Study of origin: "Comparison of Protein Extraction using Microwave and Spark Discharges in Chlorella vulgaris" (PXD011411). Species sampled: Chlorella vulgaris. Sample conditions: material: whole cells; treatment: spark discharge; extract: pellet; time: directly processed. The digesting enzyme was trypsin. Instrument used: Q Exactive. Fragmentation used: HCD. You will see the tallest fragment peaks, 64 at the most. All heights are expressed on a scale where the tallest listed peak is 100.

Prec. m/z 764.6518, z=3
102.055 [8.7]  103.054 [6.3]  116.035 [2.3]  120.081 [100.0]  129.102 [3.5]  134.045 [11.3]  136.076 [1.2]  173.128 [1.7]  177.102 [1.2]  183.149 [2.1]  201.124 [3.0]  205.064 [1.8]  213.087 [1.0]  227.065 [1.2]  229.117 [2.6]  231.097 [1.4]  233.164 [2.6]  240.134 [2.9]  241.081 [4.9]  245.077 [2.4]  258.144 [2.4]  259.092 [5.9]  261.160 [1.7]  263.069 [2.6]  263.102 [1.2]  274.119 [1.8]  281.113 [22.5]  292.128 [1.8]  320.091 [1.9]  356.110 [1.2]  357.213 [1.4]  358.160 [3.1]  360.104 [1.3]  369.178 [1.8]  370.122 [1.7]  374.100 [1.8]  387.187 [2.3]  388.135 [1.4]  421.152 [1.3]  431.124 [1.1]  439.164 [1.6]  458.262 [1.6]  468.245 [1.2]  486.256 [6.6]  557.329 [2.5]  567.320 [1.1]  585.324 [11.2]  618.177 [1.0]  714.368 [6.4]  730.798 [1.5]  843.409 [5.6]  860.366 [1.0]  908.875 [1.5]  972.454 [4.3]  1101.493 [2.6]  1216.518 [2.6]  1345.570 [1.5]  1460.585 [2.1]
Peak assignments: 102.055 (immonium E), 116.035 (y1-18), 120.081 (immonium F), 134.045 (y1), 173.128 (internal SL-28), 201.124 (internal SL), 205.064 (internal M(ox)G), 227.065 (internal ED-18), 229.117 (internal EV), 231.097 (internal EE-28), 233.164 (internal LF-28), 240.134 (b2-18), 241.081 (internal EE-18), 245.077 (internal ED), 258.144 (b2), 259.092 (internal EE), 261.160 (internal LF), 263.069 (internal DM(ox)), 263.102 (y2-18), 274.119 (internal GFS-18), 281.113 (y2), 292.128 (internal GFS), 320.091 (internal DM(ox)G), 358.160 (internal EEV), 360.104 (internal DED), 369.178 (b3-18), 370.122 (internal EEE-18), 387.187 (b3), 388.135 (internal EEE), 439.164 (internal M(ox)GFS), 458.262 (a4), 468.245 (b4-18), 486.256 (b4), 557.329 (a5), 585.324 (b5), 714.368 (b6), 730.798 (b12(2+)), 843.409 (b7), 972.454 (b8), 1101.493 (b9), 1216.518 (b10), 1345.570 (b11), 1460.585 (b12)
Candidate: KEEVVEEEEDEDM(ox)GFSLFD (0.99)
Chemical formula: C97H142N20O42S
Calculated monoisotopic mass: 2290.9311 Da